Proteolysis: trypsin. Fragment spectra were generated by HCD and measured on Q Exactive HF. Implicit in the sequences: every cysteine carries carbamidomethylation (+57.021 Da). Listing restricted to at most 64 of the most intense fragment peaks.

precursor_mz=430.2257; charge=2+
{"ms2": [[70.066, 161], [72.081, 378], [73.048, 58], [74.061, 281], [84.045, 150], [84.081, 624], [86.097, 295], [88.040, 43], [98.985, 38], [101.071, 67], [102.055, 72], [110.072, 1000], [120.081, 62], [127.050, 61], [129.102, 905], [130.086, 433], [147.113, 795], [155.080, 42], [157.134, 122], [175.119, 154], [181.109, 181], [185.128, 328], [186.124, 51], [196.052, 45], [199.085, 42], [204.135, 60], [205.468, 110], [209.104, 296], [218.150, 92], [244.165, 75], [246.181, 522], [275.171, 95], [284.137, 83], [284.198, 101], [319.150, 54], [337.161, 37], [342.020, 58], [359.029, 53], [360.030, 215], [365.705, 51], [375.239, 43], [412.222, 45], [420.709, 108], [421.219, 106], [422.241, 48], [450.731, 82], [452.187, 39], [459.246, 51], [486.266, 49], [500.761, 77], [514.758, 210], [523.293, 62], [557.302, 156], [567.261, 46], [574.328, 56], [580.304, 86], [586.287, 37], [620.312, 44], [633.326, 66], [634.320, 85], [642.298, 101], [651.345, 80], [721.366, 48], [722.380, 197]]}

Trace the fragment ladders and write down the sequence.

Charge 2+ and m/z 430.2257 put the neutral mass of the precursor at 858.437 Da.

y-ion ladder, read starting at the C-terminus, from H2O plus a proton (19.018):
y1 147.113: +128.095 = K
y2 218.150: +71.037 = A
y3 275.171: +57.021 = G
y4 422.241: +147.070 = F
y6 651.345: +229.104 = a gap that may be Q + T (this step gives no order)
y7 722.380: +71.035 = A
Difference between MH+ and the last y ion: 137.06 = H

We read the b series from the N-terminus, starting from a proton (1.007):
b2 209.104: +208.097 = a gap that may be A + H (this step gives no order)
b3 337.161: +128.057 = Q
b? 642.298: +305.137 = a stretch of undetermined residues
Subtracting water and the last b ion from MH+: 199.14 = a gap that may be A + K (this step gives no order)

b 337.161 plus y 422.241 differs from the neutral mass plus two protons by 101.05 = T

Peptide matched to the spectrum: HAQTFGAK, computed mass 858.435 Da.

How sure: high
Peak annotations:
110.072: immonium H
129.102: y1-H2O+
147.113: y1+
84.081: immonium K-NH3
130.086: y1-NH3+
209.104: b2+
74.061: immonium T
722.380: y7+
181.109: a2+
84.045: immonium Q-NH3
421.219: precursor-H2O++
642.298: b6+
275.171: y3+
218.150: y2+
634.320: y6-NH3+
284.137: b5-H2O++
651.345: y6+
101.071: immonium Q
120.081: immonium F
319.150: b3-H2O+
422.241: y4+
567.261: b5-H2O+
337.161: b3+